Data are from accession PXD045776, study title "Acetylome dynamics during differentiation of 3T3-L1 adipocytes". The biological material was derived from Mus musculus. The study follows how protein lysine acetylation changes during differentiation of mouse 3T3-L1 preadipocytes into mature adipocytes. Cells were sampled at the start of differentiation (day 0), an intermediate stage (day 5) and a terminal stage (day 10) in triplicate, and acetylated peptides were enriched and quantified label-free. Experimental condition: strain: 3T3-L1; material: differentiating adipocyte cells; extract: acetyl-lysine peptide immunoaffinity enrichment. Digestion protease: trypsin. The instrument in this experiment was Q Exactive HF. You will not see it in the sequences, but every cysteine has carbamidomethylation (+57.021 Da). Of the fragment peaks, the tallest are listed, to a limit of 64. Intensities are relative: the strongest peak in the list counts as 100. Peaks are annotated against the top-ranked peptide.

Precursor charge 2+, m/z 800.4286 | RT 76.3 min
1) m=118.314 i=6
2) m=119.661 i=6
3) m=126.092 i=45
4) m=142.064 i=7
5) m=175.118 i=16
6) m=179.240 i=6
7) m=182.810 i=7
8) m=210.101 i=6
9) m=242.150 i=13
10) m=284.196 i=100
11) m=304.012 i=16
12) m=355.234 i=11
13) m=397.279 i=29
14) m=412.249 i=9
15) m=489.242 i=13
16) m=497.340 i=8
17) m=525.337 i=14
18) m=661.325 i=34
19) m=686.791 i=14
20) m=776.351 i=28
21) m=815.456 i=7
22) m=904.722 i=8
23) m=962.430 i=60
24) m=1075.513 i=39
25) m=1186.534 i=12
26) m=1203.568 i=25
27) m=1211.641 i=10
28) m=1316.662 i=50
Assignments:
* 175.118 = y(1)
* 489.242 = y(4)
* 661.325 = y(6)
* 776.351 = y(7)
* 962.430 = y(8)
* 1075.513 = y(9)
* 1203.568 = y(10)
* 1316.662 = y(11)
* 284.196 = b(2)
* 397.279 = b(3)
* 525.337 = b(4)
* 497.340 = a(4)
* 242.150 = internal LQ
* 355.234 = internal LQI
* 126.092 = imm K(ac)-NH3
Likeliest peptide: IK[Acetyl]LQIWDTAGQER, probability 0.95
Modified residues: acetylation on K2 | Precursor mass error: +0.6 ppm | Explained intensity: 81% | Cleavages seen: 8 of 12 | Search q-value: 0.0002 | Observed mass: 1598.843 Da | Order not fixed by the main ion series: I1-K2, T8-A9, G10-E12